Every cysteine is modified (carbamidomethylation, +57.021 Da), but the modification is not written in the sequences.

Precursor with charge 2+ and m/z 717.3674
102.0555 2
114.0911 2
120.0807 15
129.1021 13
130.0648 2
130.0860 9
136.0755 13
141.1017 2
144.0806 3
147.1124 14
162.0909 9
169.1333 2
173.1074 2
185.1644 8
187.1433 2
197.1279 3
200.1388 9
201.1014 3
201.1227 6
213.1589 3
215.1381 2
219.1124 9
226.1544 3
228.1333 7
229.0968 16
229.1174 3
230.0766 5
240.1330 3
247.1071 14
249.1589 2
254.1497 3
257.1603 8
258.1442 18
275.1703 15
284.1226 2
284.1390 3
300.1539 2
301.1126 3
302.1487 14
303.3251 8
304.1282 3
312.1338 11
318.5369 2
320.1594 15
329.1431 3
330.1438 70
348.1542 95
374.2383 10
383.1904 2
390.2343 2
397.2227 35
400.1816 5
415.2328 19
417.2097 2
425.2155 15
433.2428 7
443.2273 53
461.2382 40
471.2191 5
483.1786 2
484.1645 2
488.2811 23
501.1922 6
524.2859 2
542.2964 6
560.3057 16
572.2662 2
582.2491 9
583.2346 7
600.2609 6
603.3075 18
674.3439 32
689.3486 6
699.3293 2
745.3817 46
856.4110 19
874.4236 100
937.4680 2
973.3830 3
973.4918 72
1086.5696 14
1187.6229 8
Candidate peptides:
1. (ac)-FGTLVEAADNVQK, fairly confident, 85%
Mods: acetylation on the N-terminus; Elemental formula: C63H100N16O22; Monoisotopic mass: 1432.7198 Da; Precursor error: +0.3 ppm; Explained intensity: 81%; Backbone bonds with an ion: 11 of 12; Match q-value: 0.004; From protein: Glutamine synthetase (glnA, B9L8G1); Position in protein: 227-239; Measured neutral mass: 1432.720 Da
Annotated peaks: Imm-E at 102.0555, Imm-F at 120.0807, y1-H2O at 129.1021, y1-NH3 at 130.0860, y1 at 147.1124, a1 at 162.0909, int. LV-CO at 185.1644, int. TL-CO at 187.1433, int. TL-H2O at 197.1279, int. VQ-CO at 200.1388, int. VE-CO at 201.1227, int. LV at 213.1589, int. TL at 215.1381, a2 at 219.1124, int. VQ at 228.1333, b2-H2O at 229.0968, int. VE at 229.1174, int. DN at 230.0766, b2 at 247.1071, y2-H2O at 257.1603, y2-NH3 at 258.1442, y2 at 275.1703, int. VEA at 300.1539, int. ADN at 301.1126, a3 at 320.1594, int. DNV at 329.1431, b3-H2O at 330.1438, b3 at 348.1542, y3 at 374.2383, int. ADNV at 400.1816, a4 at 433.2428, b4-H2O at 443.2273, b4 at 461.2382, y4 at 488.2811, b5-H2O at 542.2964, b5 at 560.3057, y5 at 603.3075, y6 at 674.3439, b6 at 689.3486, y7 at 745.3817, y8-H2O at 856.4110, y8 at 874.4236, y9 at 973.4918, y10 at 1086.5696, y11 at 1187.6229

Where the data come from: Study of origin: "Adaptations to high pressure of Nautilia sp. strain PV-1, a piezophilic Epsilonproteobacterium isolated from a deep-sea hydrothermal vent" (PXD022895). The sample material stems from Nautilia sp. PV-1. The sample: strain: PV-1; material: cells; genome: NZ_CP026530. Digestion enzyme: trypsin. The mass spectrometer used for acquisition was Q Exactive HF.